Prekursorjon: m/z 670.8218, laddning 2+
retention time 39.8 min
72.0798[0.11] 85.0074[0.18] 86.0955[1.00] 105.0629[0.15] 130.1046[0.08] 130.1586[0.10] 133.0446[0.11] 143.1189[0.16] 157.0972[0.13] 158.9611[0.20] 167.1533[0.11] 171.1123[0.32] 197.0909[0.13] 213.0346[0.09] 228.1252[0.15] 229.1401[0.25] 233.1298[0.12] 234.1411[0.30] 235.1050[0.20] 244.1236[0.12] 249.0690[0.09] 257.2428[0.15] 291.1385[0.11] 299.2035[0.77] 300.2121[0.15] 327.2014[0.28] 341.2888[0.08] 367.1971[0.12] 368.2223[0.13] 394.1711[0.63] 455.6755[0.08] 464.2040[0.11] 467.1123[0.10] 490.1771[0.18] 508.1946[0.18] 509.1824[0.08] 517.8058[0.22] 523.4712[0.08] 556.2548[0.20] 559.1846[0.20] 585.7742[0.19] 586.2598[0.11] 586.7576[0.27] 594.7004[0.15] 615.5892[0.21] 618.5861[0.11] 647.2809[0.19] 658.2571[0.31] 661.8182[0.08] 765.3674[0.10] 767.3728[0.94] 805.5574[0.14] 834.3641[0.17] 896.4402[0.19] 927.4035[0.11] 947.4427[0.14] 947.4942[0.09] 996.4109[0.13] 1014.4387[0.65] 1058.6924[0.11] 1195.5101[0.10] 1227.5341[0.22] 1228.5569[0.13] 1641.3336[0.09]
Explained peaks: 234.14 -> y2; 394.17 -> y3; 767.37 -> y6; 927.40 -> y7; 464.20 -> y7^2; 1014.44 -> y8; 585.77 -> y10^2; 1227.53 -> y11; 171.11 -> b2; 327.20 -> b4; 996.41 -> y8-H2O; 556.25 -> b6-H2O; 143.12 -> a2; 661.82 -> prec-H2O^2; 157.10 -> int. GV; 72.08 -> imm. V; 86.10 -> imm. L/I
Proposed peptide: IGGVSC[Carbamidomethyl]PYIC[Carbamidomethyl]SK
Reliability: very strong, 99%
Other candidates: none found
Mods: carbamidomethylation on C6 and carbamidomethylation on C10 | Formula: C57H93N15O18S2 | Intensity explained: 43% | Backbone bonds with an ion: 7 of 11 | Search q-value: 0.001 | Source protein: Cysteine proteinase 15A (L484_019413, W9S1N3) | Location: 286-297 | Measured neutral mass: 1339.629 Da | Residues whose order the peaks leave open: G3-V4, P7-I9, S11-K12

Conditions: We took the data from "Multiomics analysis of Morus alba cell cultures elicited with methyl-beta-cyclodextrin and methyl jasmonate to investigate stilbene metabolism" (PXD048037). The sample analysed here came from Morus alba. Sample details: material: suspension culture cells; extract: total protein, phenol extraction, tryptic digest; time: 24 h. The peptides result from digestion with trypsin. These are CID spectra acquired on 6550 iFunnel Q-TOF LC/MS.